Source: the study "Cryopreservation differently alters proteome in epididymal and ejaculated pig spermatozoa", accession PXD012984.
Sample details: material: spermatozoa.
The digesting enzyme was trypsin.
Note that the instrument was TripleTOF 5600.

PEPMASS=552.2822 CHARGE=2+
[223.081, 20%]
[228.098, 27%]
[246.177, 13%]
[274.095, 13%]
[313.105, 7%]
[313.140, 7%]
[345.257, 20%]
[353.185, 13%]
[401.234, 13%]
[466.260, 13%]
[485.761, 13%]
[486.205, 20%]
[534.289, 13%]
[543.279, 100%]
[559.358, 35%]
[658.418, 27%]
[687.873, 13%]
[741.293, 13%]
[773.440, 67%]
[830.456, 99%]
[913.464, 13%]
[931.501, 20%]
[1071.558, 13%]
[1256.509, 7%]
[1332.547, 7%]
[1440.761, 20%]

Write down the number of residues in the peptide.
Residues: 11.

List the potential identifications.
{"DGTGDVDVVVK": 0.99}

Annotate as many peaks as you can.
y2 = 246.177, y6 = 658.418, y7 = 773.440, y8 = 830.456, y9 = 931.501, y9^2 = 466.260, y10-H2O^2 = 485.761, b8-H2O = 741.293, p-H2O^2 = 543.279

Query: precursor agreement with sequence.
Taking 552.2826 as the calculated m/z, the error equals -0.7 ppm.

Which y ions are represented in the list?
y2, y6, y7, y8 and y9.

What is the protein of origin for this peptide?
Acetyl-coenzyme A synthetase (A0A480WRN0), residues 584 to 594 (other genes whose proteins hold it: 7).

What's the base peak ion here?
For m/z 543.279, the assignment is p-H2O^2: the whole peptide after loss of water.